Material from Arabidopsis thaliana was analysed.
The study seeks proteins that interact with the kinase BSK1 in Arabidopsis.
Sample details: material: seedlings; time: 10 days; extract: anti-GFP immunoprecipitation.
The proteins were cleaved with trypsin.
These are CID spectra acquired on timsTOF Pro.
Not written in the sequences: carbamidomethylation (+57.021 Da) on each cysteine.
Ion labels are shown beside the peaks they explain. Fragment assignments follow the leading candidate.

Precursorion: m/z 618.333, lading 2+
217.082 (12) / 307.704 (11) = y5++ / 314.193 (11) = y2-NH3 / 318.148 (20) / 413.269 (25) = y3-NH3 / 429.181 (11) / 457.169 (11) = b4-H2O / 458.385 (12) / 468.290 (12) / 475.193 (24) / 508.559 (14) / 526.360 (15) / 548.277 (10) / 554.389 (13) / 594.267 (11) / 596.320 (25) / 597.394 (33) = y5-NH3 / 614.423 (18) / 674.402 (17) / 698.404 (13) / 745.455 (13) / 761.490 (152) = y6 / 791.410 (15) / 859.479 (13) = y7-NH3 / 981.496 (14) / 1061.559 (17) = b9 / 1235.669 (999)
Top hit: [Gln->pyro-Glu]-QFTDFALVRR
P(correct): 90%
Mods: cyclisation to pyroglutamate on the N-terminus | Monoisotopic mass: 1234.6459 Da | Intensity explained: 18% | Bond coverage: 3 of 9 | Neutral mass: 1234.651 Da | Stretches of unproven order: Q1-D4, A6-R9